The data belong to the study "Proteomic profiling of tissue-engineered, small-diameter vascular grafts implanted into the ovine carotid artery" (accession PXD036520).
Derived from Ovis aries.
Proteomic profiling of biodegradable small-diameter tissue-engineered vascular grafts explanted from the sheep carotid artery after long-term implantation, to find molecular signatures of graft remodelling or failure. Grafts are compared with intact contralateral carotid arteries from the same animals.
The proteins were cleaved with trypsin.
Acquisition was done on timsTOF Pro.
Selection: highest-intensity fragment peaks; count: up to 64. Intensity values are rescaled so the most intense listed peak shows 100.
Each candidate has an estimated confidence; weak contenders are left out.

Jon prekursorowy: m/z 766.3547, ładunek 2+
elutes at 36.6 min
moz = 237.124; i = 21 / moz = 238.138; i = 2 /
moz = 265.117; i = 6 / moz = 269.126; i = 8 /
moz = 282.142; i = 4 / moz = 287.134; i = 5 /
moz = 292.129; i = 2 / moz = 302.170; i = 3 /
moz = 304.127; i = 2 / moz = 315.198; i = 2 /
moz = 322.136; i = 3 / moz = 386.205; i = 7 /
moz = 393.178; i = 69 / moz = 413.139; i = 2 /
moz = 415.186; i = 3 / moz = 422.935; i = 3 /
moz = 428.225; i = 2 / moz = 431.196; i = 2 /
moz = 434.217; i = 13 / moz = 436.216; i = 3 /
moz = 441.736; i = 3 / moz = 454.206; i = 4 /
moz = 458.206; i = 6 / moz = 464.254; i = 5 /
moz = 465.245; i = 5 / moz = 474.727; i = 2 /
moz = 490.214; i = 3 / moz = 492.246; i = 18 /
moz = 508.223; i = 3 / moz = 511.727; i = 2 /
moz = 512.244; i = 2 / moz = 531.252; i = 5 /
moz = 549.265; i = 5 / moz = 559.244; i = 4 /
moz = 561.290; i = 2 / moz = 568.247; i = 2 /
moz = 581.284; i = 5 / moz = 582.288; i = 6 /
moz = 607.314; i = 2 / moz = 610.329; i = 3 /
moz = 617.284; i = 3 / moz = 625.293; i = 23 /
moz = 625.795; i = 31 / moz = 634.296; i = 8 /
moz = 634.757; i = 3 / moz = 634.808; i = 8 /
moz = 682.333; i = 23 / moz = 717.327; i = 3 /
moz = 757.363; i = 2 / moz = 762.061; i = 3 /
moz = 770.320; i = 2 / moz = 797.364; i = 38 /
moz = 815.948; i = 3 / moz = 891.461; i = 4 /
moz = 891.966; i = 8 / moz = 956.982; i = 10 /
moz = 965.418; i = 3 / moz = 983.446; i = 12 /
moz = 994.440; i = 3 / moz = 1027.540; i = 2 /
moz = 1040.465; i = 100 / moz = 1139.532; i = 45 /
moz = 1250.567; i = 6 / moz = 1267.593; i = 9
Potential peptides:
1. TYQVGWDTFC[Carbamidomethyl]VR	99%
Modifications: carbamidomethylation on C10 | Elemental formula: C69H98N18O20S | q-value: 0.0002 | Order taken from the database: T1-Y2, C10-R12
Assigned peaks: 237.124: a_2+, 265.117: b_2+, 292.129: int(YQ), 393.178: b_3+, 434.217: y_3+, 458.206: int(VGWD), 464.254: a_4+, 492.246: b_4+, 508.223: int(TFC[Carbamidomethyl]V), 511.727: y_8-H2O++, 531.252: b_5-H2O+, 549.265: b_5+, 581.284: y_4+, 625.293: y_10-H2O++, 625.795: y_10-NH3++, 634.296: y_10++, 682.333: y_5+, 717.327: b_6-H2O+, 757.363: precursor-H2O++, 797.364: y_6+, 965.418: y_7-H2O+, 983.446: y_7+, 1040.465: y_8+, 1139.532: y_9+, 1250.567: y_10-NH3+, 1267.593: y_10+